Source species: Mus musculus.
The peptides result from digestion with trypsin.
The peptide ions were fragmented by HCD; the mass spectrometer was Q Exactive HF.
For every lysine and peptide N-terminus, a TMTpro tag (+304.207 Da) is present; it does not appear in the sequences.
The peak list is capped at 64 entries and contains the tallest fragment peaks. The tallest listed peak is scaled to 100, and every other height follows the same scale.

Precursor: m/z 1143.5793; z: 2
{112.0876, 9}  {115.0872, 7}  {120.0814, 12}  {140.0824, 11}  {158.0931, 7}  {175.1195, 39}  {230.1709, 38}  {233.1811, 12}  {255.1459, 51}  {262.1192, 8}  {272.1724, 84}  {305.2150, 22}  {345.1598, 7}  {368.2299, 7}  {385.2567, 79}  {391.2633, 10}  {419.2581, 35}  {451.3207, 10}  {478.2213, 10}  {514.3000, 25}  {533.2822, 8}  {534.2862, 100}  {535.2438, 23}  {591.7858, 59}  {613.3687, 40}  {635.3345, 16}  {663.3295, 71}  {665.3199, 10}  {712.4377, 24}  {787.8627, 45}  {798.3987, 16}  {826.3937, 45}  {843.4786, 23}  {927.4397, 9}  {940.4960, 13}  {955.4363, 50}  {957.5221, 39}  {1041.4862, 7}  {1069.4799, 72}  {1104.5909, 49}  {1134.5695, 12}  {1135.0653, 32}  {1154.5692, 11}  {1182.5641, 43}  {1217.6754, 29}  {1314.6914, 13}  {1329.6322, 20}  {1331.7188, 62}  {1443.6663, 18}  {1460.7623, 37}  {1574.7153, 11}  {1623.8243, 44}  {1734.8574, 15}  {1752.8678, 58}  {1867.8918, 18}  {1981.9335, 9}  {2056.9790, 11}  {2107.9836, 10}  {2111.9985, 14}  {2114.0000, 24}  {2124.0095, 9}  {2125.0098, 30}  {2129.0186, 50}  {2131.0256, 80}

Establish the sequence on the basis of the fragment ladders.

A precursor at m/z 1143.5793 with charge 2+ means a neutral mass of 2285.144 Da.

Reading the y ions from the C-terminus, with water plus a proton (19.018) as the start:
y1 175.1195: +156.1017 = R
y2 272.1724: +97.0529 = P
y3 385.2567: +113.0843 = L/I
y4 514.3000: +129.0433 = E
y5 613.3687: +99.0687 = V
y6 712.4377: +99.0690 = V
y7 843.4786: +131.0409 = M
y8 957.5221: +114.0435 = N
y9 1104.5909: +147.0688 = F
y10 1217.6754: +113.0845 = L/I
y11 1331.7188: +114.0434 = N
y12 1460.7623: +129.0435 = E
y13 1623.8243: +163.0620 = Y
y14 1752.8678: +129.0435 = E
y15 1867.8918: +115.0240 = D
Delta mass, final y ion to intact peptide (MH+): 418.26 = N with the terminal +304.21

Start at 1.007 (a proton) and follow the b series from the N-terminus:
b1 419.2581: +418.2508 = N with the terminal +304.21
b2 534.2862: +115.0281 = D
b3 663.3295: +129.0433 = E
b4 826.3937: +163.0642 = Y
b5 955.4363: +129.0426 = E
b6 1069.4799: +114.0436 = N
b7 1182.5641: +113.0842 = L/I
b8 1329.6322: +147.0681 = F
b9 1443.6663: +114.0341 = N
b10 1574.7153: +131.0490 = M

The assignment is NDEYENLFNMVVEIPR, and calculation gives its mass as 2285.132 Da. Note that the steps do not separate L from I.

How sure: 99%
Identified fragments: 112.0876 = imm R-NH3, 120.0814 = imm F, 158.0931 = y1-NH3+, 175.1195 = y1+, 255.1459 = y2-NH3+, 262.1192 = FN internal, 272.1724 = y2+, 305.2150 = whole tag, 345.1598 = NMV internal, 368.2299 = y3-NH3+, 385.2567 = y3+, 391.2633 = a1+, 419.2581 = b1+, 514.3000 = y4+, 534.2862 = b2+, 613.3687 = y5+, 635.3345 = a3+, 663.3295 = b3+, 712.4377 = y6+, 798.3987 = a4+, 826.3937 = b4+, 843.4786 = y7+, 927.4397 = a5+, 940.4960 = y8-NH3+, 955.4363 = b5+, 957.5221 = y8+, 1041.4862 = a6+, 1069.4799 = b6+, 1104.5909 = y9+, 1134.5695 = precursor-H2O++, 1135.0653 = precursor-NH3++, 1154.5692 = a7+, 1182.5641 = b7+, 1217.6754 = y10+, 1314.6914 = y11-NH3+, 1329.6322 = b8+, 1331.7188 = y11+, 1443.6663 = b9+, 1460.7623 = y12+, 1574.7153 = b10+, 1623.8243 = y13+, 1734.8574 = y14-H2O+, 1752.8678 = y14+, 1867.8918 = y15+